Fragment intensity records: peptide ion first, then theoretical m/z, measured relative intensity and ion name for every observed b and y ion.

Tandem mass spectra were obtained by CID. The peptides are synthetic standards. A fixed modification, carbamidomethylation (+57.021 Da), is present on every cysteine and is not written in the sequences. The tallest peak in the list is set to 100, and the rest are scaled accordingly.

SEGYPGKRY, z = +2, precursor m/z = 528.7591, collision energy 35
182.081 : 17 <y1>;
217.082 : 10 <b2>;
262.153 : 1 <y4^2>;
274.103 : 21 <b3>;
310.679 : 22 <y5^2>;
338.182 : 4 <y2>;
360.172 : 1 <b7^2>;
392.211 : 4 <y6^2>;
420.722 : 32 <y7^2>;
437.167 : 9 <b4>;
438.222 : 43 <b8^2>;
466.277 : 6 <y3>;
485.243 : 12 <y8^2>;
523.299 : 52 <y4>;
534.219 : 1 <b5>;
591.241 : 2 <b6>;
620.352 : 100 <y5>;
719.336 : 1 <b7>;
783.415 : 5 <y6>;
840.436 : 13 <y7>;
875.437 : 7 <b8>

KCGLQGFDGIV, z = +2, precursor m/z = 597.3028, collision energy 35
231.170 : 1 <y2>;
288.192 : 1 <y3>;
289.133 : 2 <b2>;
294.152 : 1 <b5^2>;
346.154 : 1 <b3>;
396.197 : 1 <b7^2>;
403.219 : 4 <y4>;
453.711 : 1 <b8^2>;
459.238 : 34 <b4>;
482.221 : 7 <b9^2>;
538.763 : 100 <b10^2>;
550.287 : 2 <y5>;
587.297 : 27 <b5>;
607.309 : 2 <y6>;
644.318 : 4 <b6>;
735.367 : 5 <y7>;
791.387 : 18 <b7>;
848.451 : 1 <y8>;
905.473 : 2 <y9>;
906.414 : 11 <b8>;
963.435 : 19 <b9>;
1065.503 : 1 <y10>;
1076.519 : 16 <b10>

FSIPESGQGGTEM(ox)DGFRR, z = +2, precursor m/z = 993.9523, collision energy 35
331.220 : 1 <y2>;
348.192 : 1 <b3>;
445.245 : 1 <b4>;
478.288 : 2 <y3>;
535.310 : 100 <y4>;
542.746 : 1 <y9^2>;
571.256 : 1 <y10^2>;
574.287 : 2 <b5>;
635.286 : 2 <y11^2>;
650.337 : 5 <y5>;
661.319 : 1 <b6>;
663.796 : 5 <y12^2>;
707.312 : 32 <y13^2>;
718.341 : 1 <b7>;
771.834 : 4 <y14^2>;
797.372 : 6 <y6>;
820.360 : 22 <y15^2>;
846.399 : 11 <b8>;
876.902 : 5 <y16^2>;
903.421 : 5 <b9>;
906.896 : 2 <b17^2>;
920.418 : 6 <y17^2>;
926.415 : 3 <y7>;
960.442 : 8 <b10>;
1027.463 : 1 <y8>;
1061.490 : 5 <b11>;
1084.484 : 1 <y9>;
1141.505 : 1 <y10>;
1190.532 : 7 <b12>;
1269.564 : 2 <y11>;
1326.586 : 1 <y12>;
1337.568 : 1 <b13>;
1413.618 : 1 <y13>;
1452.595 : 42 <b14>;
1509.616 : 1 <b15>;
1812.786 : 5 <b17>

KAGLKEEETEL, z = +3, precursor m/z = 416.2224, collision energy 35
129.084 : 11 <b3^2>;
132.102 : 100 <y1>;
200.139 : 1 <b2>;
249.674 : 5 <b5^2>;
257.161 : 2 <b3>;
261.145 : 8 <y2>;
314.195 : 3 <b6^2>;
362.192 : 12 <y3>;
370.245 : 17 <b4>;
378.716 : 53 <b7^2>;
439.211 : 1 <y7^2>;
443.237 : 26 <b8^2>;
491.235 : 6 <y4>;
493.761 : 100 <b9^2>;
498.340 : 4 <b5>;
524.264 : 9 <y9^2>;
620.277 : 2 <y5>;
627.382 : 1 <b6>;
749.320 : 2 <y6>;
756.425 : 1 <b7>;
877.415 : 1 <y7>;
885.468 : 1 <b8>;
986.515 : 1 <b9>

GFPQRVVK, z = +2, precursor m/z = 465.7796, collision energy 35
147.113 : 3 <y1>;
205.097 : 3 <b2>;
246.181 : 2 <y2>;
293.658 : 1 <b5^2>;
302.150 : 1 <b3>;
315.208 : 1 <y5^2>;
343.193 : 2 <b6^2>;
345.250 : 1 <y3>;
363.735 : 100 <y6^2>;
392.727 : 2 <b7^2>;
430.208 : 1 <b4>;
437.269 : 2 <y7^2>;
501.351 : 2 <y4>;
586.310 : 1 <b5>;
629.409 : 2 <y5>;
685.378 : 5 <b6>;
726.462 : 24 <y6>;
784.446 : 15 <b7>